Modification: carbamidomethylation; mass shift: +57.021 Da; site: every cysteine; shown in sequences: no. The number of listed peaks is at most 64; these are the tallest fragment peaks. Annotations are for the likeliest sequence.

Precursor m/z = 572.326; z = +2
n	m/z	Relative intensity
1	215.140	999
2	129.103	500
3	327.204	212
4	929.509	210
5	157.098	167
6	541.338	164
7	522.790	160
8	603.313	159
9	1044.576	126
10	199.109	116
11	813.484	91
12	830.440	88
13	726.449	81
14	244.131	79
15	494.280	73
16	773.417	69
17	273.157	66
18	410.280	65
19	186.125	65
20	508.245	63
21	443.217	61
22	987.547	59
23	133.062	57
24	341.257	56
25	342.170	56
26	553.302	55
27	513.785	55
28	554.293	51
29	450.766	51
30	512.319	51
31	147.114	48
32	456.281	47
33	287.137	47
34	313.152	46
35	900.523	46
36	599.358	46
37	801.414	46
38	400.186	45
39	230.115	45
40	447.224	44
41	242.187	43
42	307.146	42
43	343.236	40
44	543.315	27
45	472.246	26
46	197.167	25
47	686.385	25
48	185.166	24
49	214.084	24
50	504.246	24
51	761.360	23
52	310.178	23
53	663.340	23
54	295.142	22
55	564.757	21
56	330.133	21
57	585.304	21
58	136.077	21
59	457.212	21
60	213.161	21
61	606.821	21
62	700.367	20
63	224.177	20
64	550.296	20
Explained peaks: a2 at 129.103; b2 at 157.098; int GK at 186.125; int PT at 199.109; y2 at 215.140; b3 at 244.131; int SGK at 273.157; b4-H2O at 313.152; int KPT at 327.204; b8-NH3^2+ at 342.170; y3 at 343.236; b5-H2O at 400.186; y9^2+ at 450.766; y10^2+ at 494.280; b11^2+ at 513.785; y11^2+ at 522.790; y5 at 541.338; b7-H2O at 585.304; b7 at 603.313; b8 at 700.367; y7 at 726.449; a9 at 773.417; b9 at 801.414; y8 at 813.484; y9 at 900.523; b10 at 929.509; y10 at 987.547; y11 at 1044.576
Candidate: VGSSSGKPTKPV (confident)
Elemental formula: C49H86N14O17
Explained intensity: 74%
Backbone bonds with an ion: 10 of 11
Organism: Arabidopsis thaliana
Termini: one end was not made by the enzyme
Order not fixed by the main ion series: G6-K7

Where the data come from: The analysed material came from Arabidopsis thaliana. Sample conditions: strain: Col-0; genotype: wild type; material: seedlings (cotyledons); treatment: lincomycin; time: 6 days after sowing; extract: soluble protein fraction. Proteolysis was carried out with trypsin. Instrument of acquisition: Q Exactive.